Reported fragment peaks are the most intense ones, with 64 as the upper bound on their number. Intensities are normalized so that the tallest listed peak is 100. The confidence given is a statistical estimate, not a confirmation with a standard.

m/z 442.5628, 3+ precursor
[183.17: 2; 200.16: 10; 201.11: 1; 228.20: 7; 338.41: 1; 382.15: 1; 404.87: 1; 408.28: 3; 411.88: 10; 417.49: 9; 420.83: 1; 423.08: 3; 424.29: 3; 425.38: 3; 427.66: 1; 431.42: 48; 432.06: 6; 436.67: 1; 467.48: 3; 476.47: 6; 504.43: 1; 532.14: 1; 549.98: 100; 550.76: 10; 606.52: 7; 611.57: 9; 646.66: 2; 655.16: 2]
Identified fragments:
432.06	y4
411.88	y7(2+) +FKD
476.47	y8(2+) +E
549.98	y9(2+) +F
606.52	y10(2+) +L
228.20	b2 +NL
467.48	y8-H2O(2+)
200.16	a2 or y2-H2O
What it could be:
* NLFEFKDDVAK | 99%
PTMs: none
Chemical formula: C61H92N14O19
Precursor neutral mass: 1324.667 Da
Stretches of unproven order: F5-D7, D8-K11

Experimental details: Organisms in this study: Bathymodiolus thermophilus and Bathymodiolus azoricus. Experimental condition: material: gill tissue. Protease for the digest: trypsin. Fragment m/z values are accurate only to about 0.5.